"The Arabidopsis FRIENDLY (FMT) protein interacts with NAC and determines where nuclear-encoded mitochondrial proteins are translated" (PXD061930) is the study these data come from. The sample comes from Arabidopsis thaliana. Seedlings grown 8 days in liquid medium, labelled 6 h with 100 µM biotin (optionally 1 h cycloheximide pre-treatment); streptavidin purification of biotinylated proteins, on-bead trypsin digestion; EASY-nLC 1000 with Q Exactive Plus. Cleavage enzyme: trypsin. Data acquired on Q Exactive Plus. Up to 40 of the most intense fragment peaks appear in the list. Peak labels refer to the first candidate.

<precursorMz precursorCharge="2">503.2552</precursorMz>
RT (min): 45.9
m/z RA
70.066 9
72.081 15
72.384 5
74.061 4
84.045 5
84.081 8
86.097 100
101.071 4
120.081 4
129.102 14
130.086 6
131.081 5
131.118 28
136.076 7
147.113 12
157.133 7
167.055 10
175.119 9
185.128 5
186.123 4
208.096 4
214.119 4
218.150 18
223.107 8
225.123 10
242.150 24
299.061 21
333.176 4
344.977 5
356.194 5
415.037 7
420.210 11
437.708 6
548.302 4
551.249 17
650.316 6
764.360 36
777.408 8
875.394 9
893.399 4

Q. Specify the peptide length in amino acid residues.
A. 9 residues long.

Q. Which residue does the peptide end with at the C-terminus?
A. Lysine, i.e. K.

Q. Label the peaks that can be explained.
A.
147.113 → y1
218.150 → y2
333.176 → y3
420.210 → y4
551.249 → y5
650.316 → y6
764.360 → y7
242.150 → b2
356.194 → b3
129.102 → y1-H2O
130.086 → y1-NH3
875.394 → y8-NH3
437.708 → y8-H2O^2+
225.123 → b2-NH3
186.123 → internal NV-CO
214.119 → internal NV
72.081 → V immonium
84.045 → Q-NH3 immonium
84.081 → K-NH3 immonium
86.097 → L/I immonium
101.071 → Q immonium

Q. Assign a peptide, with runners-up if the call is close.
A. LQNVMSDAK
Reliability: very strong, 99%
Also possible: none